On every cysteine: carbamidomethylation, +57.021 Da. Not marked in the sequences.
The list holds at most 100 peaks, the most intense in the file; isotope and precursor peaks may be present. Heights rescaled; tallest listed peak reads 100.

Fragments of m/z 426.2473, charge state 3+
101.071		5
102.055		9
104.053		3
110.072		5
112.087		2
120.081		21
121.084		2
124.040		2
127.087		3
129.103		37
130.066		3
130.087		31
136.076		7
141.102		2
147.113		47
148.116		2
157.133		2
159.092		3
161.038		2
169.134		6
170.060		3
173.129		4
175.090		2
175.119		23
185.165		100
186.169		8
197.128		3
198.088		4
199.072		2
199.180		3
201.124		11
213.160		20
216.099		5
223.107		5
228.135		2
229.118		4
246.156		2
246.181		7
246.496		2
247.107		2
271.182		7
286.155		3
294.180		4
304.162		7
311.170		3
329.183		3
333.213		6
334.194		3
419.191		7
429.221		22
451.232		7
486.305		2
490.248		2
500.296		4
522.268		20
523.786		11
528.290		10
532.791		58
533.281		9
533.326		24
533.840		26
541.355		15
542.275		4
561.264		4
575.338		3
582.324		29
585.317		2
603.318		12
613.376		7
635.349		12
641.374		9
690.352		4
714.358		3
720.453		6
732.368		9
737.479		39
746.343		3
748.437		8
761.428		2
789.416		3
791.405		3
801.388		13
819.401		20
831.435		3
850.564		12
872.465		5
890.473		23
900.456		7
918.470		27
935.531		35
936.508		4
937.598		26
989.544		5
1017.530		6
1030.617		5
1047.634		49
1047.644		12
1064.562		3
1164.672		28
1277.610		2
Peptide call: LVEGFRLESVK (near certain)
Precursor mass error: +1.1 ppm | Explained intensity: 39% | Cleavages seen: 7 of 10 | Residues the ladder does not order: G4-R6, L7-E8
Matched peaks:
102.055 → immonium E
112.087 → immonium R-NH3
120.081 → immonium F
121.084 → immonium F isotope
129.103 → y1-H2O
130.087 → y1-NH3
147.113 → y1
148.116 → y1 isotope
185.165 → a2
186.169 → a2 isotope
213.160 → b2
246.181 → y2
333.213 → y3
523.786 → y9-H2O++
532.791 → y9++
575.338 → y5
582.324 → y10++
935.531 → y8

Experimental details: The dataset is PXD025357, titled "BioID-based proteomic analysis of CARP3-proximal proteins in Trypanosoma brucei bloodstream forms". The biological source of the sample is Trypanosoma brucei. Recorded for this sample: material: cells; time: bloodstream form. Enzyme used for proteolysis: trypsin. The experiment used Q Exactive as its mass spectrometer. Fragments with a clear isotope pattern were recalculated as singly charged ions.